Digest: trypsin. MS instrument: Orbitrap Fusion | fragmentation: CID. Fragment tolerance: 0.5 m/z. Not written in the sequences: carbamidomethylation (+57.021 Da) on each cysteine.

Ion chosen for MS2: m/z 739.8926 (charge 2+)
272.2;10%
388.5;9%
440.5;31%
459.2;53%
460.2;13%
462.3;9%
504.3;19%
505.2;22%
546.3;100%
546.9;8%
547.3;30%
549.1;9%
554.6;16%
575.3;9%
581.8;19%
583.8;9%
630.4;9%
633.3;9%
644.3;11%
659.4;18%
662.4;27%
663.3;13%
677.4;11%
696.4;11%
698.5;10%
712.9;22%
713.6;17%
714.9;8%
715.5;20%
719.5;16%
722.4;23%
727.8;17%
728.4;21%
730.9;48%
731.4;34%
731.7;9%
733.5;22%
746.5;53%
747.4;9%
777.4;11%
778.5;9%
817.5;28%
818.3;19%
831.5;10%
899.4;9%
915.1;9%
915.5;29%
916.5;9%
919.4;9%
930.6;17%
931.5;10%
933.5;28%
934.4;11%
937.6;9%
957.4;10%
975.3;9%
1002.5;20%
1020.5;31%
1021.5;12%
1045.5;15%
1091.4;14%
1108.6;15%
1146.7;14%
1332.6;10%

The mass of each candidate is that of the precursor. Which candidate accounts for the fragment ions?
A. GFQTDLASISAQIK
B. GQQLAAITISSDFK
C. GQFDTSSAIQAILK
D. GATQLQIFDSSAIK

Answer A: GFQTDLASISAQIK. A count of matched b and y ions gives 16 for A, 3 for B, 4 for C and 3 for D.

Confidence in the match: 0.99
Fragment assignments: 546.3 -> y5; 746.5 -> y7; 459.2 -> y4; 730.9 -> p-18^2; 1020.5 -> b10; 915.5 -> b9-18; 933.5 -> b9; 817.5 -> y8; 662.4 -> b6; 733.5 -> b7; 1002.5 -> b10-18; 818.3 -> y8 M+1; 659.4 -> y6; 930.6 -> y9; 1045.5 -> y10; 1146.7 -> y11; 1091.4 -> b11; 460.2 -> y4 M+1; 663.3 -> b6 M+1; 1021.5 -> b10 M+1; 644.3 -> b6-18; 934.4 -> b9 M+1; 1332.6 -> b13; 931.5 -> y9 M+1; 549.1 -> b5; 747.4 -> y7 M+1